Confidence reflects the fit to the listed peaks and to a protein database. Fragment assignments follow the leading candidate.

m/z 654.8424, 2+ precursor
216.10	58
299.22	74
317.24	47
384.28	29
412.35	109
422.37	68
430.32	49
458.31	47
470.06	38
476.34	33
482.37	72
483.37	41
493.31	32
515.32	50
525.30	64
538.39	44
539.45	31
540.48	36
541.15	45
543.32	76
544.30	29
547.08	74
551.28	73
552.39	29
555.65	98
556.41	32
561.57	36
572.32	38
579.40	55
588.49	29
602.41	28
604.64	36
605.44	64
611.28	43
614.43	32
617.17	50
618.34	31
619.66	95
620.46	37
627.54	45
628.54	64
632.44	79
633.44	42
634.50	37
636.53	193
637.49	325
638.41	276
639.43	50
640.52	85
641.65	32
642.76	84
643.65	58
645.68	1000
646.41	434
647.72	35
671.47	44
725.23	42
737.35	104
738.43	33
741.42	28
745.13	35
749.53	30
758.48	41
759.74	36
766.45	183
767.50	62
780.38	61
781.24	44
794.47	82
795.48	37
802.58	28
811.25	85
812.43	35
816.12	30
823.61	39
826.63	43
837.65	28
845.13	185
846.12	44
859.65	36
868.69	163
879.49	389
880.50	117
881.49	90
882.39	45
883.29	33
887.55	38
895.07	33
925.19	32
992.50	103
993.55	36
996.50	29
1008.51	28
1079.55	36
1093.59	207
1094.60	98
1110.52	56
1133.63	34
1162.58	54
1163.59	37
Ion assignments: 422.37 is y3+ +FQK, 551.28 is y4+ +E, 766.45 is y6+ +QS, 879.49 is y7+ +L, 992.50 is y8+ +I, 1093.59 is y9+ +T, 216.10 is b2+ +SQ, 317.24 is b3+ +T, 430.32 is b4+ +I, 543.32 is b5+ +L, 671.47 is b6+ +Q, 758.48 is b7+ +S, 887.55 is b8+ +E, 1162.58 is b10+ +FQ, 299.22 is b3-H2O+, 412.35 is b4-H2O+, 525.30 is b5-H2O+, 741.42 is b7-NH3+, 645.68 is prec-H2O++, 544.30 is b5+ iso1, 552.39 is y4+ iso1, 767.50 is y6+ iso1, 880.50 is y7+ iso1, 993.55 is y8+ iso1, 1094.60 is y9+ iso1, 1163.59 is b10+ iso1
First choice: SQTILQSEFQK
Estimated probability: 99%
Calculated monoisotopic mass: 1307.6721 Da | Precursor mass error: -1.4 ppm | Share of listed intensity explained: 40% | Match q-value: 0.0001 | Precursor neutral mass: 1307.670 Da | Order not fixed by the main ion series: S1-Q2, F9-Q10

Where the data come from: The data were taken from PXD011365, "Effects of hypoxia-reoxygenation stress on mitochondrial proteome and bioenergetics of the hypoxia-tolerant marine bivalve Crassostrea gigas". The sample was taken from Magallana gigas. Sample details: material: gill mitochondria; extract: phosphoprotein-enriched mitochondrial proteins. The sample was digested using trypsin. Fragment m/z values are accurate only to about 0.5.